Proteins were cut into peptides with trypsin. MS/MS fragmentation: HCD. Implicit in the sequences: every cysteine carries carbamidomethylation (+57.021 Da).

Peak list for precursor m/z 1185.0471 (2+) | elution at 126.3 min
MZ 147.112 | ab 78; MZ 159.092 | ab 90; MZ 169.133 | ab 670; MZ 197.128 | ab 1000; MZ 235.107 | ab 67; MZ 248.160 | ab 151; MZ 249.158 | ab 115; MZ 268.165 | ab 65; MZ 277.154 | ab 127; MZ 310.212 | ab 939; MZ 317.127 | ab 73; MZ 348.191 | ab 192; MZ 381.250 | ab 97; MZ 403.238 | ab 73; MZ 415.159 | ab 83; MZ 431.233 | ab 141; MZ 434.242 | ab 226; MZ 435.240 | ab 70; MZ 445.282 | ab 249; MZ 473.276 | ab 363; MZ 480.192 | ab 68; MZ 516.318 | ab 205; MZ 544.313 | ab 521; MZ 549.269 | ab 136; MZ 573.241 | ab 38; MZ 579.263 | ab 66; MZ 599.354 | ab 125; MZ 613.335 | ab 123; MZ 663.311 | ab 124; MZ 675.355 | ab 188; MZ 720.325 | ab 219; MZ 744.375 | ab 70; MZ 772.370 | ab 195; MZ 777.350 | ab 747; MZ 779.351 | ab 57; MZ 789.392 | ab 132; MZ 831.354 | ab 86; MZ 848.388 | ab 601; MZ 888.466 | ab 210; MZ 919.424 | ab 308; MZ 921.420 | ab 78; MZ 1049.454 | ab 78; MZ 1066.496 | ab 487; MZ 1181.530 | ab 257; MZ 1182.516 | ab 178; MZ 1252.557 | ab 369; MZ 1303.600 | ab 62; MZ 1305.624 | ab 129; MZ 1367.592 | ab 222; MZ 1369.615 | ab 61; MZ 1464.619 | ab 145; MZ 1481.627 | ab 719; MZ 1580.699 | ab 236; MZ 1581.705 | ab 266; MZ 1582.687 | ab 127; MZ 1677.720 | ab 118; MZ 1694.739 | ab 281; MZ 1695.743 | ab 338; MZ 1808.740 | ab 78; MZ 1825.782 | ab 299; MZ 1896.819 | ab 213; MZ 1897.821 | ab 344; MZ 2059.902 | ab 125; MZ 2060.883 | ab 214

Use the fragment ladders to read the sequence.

The precursor at m/z 1185.0471, charge 2+, has a neutral mass of 2368.080 Da.

y fragments, read from the C-terminus, starting with one water and one proton (19.018):
y1 147.112: +128.094 = K
y2 248.160: +101.048 = T
y3 434.242: +186.082 = W
y4 549.269: +115.027 = D
y5 663.311: +114.042 = N
y6 720.325: +57.014 = G
y7 777.350: +57.025 = G
y8 848.388: +71.038 = A
y9 919.424: +71.036 = A
y10 1066.496: +147.072 = F
y11 1181.530: +115.034 = D
y12 1252.557: +71.027 = A
y13 1367.592: +115.035 = D
y14 1481.627: +114.035 = N
y15 1580.699: +99.072 = V
y16 1694.739: +114.040 = N
y17 1825.782: +131.043 = M
y18 1896.819: +71.037 = A
y19 2059.902: +163.083 = Y
What remains between the final y ion and the whole peptide (MH+)? 309.18 = a gap, left open

The b series goes from the N-terminus, and its starting value is a proton (1.007):
b2 197.128: +196.121 = a gap that could be P + V
b3 310.212: +113.084 = L/I
b4 473.276: +163.064 = Y
b5 544.313: +71.037 = A
b6 675.355: +131.042 = M
b7 789.392: +114.037 = N
b8 888.466: +99.074 = V
b(n) 1303.600: +415.134 = a gap, left open

The steps fix <196.121>LYAMNVNDADFAAGGNDWTK, where a mass stands for residues that they leave open. Leu and Ile weigh the same, so both are written L.

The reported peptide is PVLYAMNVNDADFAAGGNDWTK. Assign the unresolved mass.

PV weighs 196.121, for the gap of 196.121.
Total: 2368.079 Da calculated, 2368.080 Da from the precursor.

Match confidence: 0.99
Peak labels: 147.112 y1, 159.092 immonium W, 169.133 a2, 197.128 b2, 235.107 internal-YA, 248.160 y2, 249.158 internal-LY-CO, 277.154 internal-LY, 310.212 b3, 317.127 internal-AMN, 348.191 internal-LYA, 434.242 y3, 445.282 a4, 473.276 b4, 480.192 internal-YAMN, 516.318 a5, 544.313 b5, 549.269 y4, 663.311 y5, 675.355 b6, 720.325 y6, 772.370 b7-NH3, 777.350 y7, 789.392 b7, 831.354 y8-NH3, 848.388 y8, 888.466 b8, 919.424 y9, 1066.496 y10, 1181.530 y11, 1252.557 y12, 1303.600 b12, 1367.592 y13, 1464.619 y14-NH3, 1481.627 y14, 1580.699 y15, 1581.705 y15 isotope, 1677.720 y16-NH3, 1694.739 y16, 1695.743 y16 isotope, 1808.740 y17-NH3, 1825.782 y17, 1896.819 y18, 1897.821 y18 isotope, 2059.902 y19